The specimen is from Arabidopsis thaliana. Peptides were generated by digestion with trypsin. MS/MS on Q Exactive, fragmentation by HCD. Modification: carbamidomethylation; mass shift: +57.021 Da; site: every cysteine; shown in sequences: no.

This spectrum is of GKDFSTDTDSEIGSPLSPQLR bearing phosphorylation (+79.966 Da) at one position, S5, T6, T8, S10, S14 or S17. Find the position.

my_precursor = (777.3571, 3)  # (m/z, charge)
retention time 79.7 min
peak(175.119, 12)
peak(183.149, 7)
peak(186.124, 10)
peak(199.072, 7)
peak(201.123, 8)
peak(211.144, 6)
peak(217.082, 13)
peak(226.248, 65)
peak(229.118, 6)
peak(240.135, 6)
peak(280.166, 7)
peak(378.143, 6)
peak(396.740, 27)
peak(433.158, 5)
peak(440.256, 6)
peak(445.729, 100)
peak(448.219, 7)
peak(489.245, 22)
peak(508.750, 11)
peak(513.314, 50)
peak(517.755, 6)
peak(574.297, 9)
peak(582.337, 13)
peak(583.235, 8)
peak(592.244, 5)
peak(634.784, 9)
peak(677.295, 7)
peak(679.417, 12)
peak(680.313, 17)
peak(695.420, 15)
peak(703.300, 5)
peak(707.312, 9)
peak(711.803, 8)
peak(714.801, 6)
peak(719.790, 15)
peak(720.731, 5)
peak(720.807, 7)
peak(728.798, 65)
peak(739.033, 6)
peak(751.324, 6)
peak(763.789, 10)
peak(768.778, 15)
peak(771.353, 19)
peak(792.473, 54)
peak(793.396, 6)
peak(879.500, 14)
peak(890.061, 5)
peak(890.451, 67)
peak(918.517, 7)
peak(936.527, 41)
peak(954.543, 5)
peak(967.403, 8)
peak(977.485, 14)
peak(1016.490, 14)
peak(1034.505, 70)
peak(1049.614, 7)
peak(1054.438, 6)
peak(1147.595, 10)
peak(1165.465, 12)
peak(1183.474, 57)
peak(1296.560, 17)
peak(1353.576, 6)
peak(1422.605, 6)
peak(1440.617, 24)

y7(2+) at 445.729, y7 at 890.451 and b14 at 1440.617: consistent with S17, not with S14. There is a fit between y7(2+) at 445.729, y7 at 890.451 and y9 at 1034.505 and S17, and none between y7(2+) at 445.729, y7 at 890.451 and y9 at 1034.505 and S10. Supporting ion data: y7(2+) at 445.729, y7 at 890.451 and y9 at 1034.505. Fit: S17, not T8. The peptide is GKDFSTDTDSEIGSPLS[Phospho]PQLR, with the modification on S17.

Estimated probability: 0.99
Fragment assignments: 175.119 y1; 183.149 internal-PL-CO; 186.124 b2; 199.072 internal-TD-H2O; 211.144 internal-PL; 217.082 internal-TD; 378.143 internal-PLS[Phospho]; 396.740 y7-H3PO4(2+); 433.158 internal-TDTD; 440.256 y8-H3PO4(2+); 445.729 y7(2+); 448.219 b4; 489.245 y8(2+); 508.750 y9-H2O(2+); 513.314 y4; 517.755 y9(2+); 574.297 y10(2+); 582.337 y5-H3PO4; 583.235 b11-H2O(2+); 592.244 b11(2+); 677.295 b13(2+); 680.313 y5; 695.420 y6-H3PO4; 711.803 b14-H2O(2+); 720.807 b14(2+); 751.324 b7; 771.353 prec-H2O(3+); 792.473 y7-H3PO4; 793.396 y6; 879.500 y8-H3PO4; 890.451 y7; 936.527 y9-H3PO4; 967.403 b9; 977.485 y8; 1016.490 y9-H2O; 1034.505 y9; 1049.614 y10-H3PO4; 1054.438 b10; 1147.595 y10; 1165.465 b11-H2O; 1183.474 b11; 1296.560 b12; 1353.576 b13; 1422.605 b14-H2O; 1440.617 b14